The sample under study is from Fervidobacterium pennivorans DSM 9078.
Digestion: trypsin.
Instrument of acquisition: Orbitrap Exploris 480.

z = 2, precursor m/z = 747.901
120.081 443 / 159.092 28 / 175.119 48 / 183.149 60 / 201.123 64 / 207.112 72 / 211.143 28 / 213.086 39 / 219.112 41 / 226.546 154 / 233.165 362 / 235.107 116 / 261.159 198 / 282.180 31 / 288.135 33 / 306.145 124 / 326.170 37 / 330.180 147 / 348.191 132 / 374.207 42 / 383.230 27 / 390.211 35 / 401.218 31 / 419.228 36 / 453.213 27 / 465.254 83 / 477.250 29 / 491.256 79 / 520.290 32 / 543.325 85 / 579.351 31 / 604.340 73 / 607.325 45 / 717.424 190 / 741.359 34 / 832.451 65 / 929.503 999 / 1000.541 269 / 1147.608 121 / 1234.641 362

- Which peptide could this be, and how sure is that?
  1. FLSFAPDLLTTGGR 99%

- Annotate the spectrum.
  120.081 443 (F immonium) / 159.092 28 (none) / 175.119 48 (y1) / 183.149 60 (none) / 201.123 64 (int(LS)) / 207.112 72 (int(SF-28)) / 211.143 28 (none) / 213.086 39 (int(PD)) / 219.112 41 (int(FA)) / 226.546 154 (none) / 233.165 362 (a2) / 235.107 116 (int(SF)) / 261.159 198 (b2) / 282.180 31 (none) / 288.135 33 (int(SFA-18)) / 306.145 124 (int(SFA)) / 326.170 37 (int(PDL)) / 330.180 147 (b3-18) / 348.191 132 (b3) / 374.207 42 (none) / 383.230 27 (none) / 390.211 35 (y4) / 401.218 31 (none) / 419.228 36 (int(LSFA)) / 453.213 27 (none) / 465.254 83 (y9(2+)) / 477.250 29 (b4-18) / 491.256 79 (y5) / 520.290 32 (none) / 543.325 85 (none) / 579.351 31 (none) / 604.340 73 (y6) / 607.325 45 (none) / 717.424 190 (y7) / 741.359 34 (none) / 832.451 65 (y8) / 929.503 999 (y9) / 1000.541 269 (y10) / 1147.608 121 (y11) / 1234.641 362 (y12)

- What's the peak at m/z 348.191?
  Ion b3 is the peak at m/z 348.191: the first 3 residues (FLS), charge 1+.

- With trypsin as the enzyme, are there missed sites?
  Zero.

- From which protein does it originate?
  Ribosomal RNA small subunit methyltransferase H (rsmH, H9UF14), residues 226 to 239.